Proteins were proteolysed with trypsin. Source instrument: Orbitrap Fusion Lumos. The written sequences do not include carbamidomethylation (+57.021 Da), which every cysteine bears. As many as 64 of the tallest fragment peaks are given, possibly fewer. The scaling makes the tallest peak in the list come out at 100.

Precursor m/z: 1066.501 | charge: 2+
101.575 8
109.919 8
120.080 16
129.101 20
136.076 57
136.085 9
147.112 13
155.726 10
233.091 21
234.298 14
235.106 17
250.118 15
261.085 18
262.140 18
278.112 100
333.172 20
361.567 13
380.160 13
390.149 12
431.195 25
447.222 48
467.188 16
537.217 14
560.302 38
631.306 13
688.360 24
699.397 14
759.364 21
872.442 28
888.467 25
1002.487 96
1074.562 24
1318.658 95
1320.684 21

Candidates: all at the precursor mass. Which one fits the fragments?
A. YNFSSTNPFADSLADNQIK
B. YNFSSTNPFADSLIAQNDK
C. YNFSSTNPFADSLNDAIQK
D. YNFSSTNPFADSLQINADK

Choice D (YNFSSTNPFADSLQINADK). Series b and y, matched ions: 6 for A, 7 for B, 6 for C and 9 for D.

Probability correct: 0.99
Annotation:
m/z 120.080: imm F
m/z 129.101: y1-H2O
m/z 136.076: imm Y
m/z 147.112: y1
m/z 235.106: FS internal
m/z 250.118: a2
m/z 261.085: b2-NH3
m/z 262.140: y2
m/z 278.112: b2
m/z 333.172: y3
m/z 447.222: y4
m/z 560.302: y5
m/z 631.306: PFADSL internal
m/z 688.360: y6
m/z 888.467: y8
m/z 1318.658: y12